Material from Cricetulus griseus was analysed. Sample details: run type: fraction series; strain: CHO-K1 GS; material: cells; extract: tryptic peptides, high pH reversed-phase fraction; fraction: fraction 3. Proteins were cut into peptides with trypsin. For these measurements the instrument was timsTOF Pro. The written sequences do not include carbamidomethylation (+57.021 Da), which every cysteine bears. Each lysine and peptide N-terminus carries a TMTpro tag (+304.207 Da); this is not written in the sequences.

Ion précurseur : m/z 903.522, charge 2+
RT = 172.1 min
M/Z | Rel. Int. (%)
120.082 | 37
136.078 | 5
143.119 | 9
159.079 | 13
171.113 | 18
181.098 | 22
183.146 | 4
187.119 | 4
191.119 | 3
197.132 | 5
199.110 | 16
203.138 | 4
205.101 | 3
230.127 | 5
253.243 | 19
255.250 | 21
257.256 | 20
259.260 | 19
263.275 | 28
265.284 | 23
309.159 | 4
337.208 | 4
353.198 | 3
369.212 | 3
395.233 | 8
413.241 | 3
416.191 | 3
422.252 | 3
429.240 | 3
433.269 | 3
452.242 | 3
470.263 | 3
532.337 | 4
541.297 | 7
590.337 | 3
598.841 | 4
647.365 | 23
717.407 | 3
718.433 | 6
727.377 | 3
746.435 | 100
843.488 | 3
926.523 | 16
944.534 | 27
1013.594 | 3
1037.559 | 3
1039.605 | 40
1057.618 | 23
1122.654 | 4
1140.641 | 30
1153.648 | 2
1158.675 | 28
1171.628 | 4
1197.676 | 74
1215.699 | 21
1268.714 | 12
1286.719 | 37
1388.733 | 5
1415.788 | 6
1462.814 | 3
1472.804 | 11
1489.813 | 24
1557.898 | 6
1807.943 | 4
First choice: QVDVPTLTGAFGILA
ID confidence: very high, 99%
PTMs: only the fixed ones
Bonds covered: 11 of 14
Observed mass: 1805.029 Da
Cleavage: one end was not made by the enzyme
Peak assignments:
m/z 120.082: imm. F
m/z 143.119: int. GI-CO
m/z 171.113: int. GI
m/z 203.138: y2
m/z 413.241: int. PTLT
m/z 433.269: b1
m/z 470.263: int. PTLTG
m/z 532.337: b2
m/z 541.297: int. PTLTGA
m/z 647.365: b3
m/z 746.435: b4
m/z 843.488: b5
m/z 926.523: b6-H2O
m/z 944.534: b6
m/z 1039.605: b7-H2O
m/z 1057.618: b7
m/z 1140.641: b8-H2O
m/z 1158.675: b8
m/z 1197.676: b9-H2O
m/z 1215.699: b9
m/z 1268.714: b10-H2O
m/z 1286.719: b10
m/z 1415.788: b11-H2O
m/z 1472.804: b12-H2O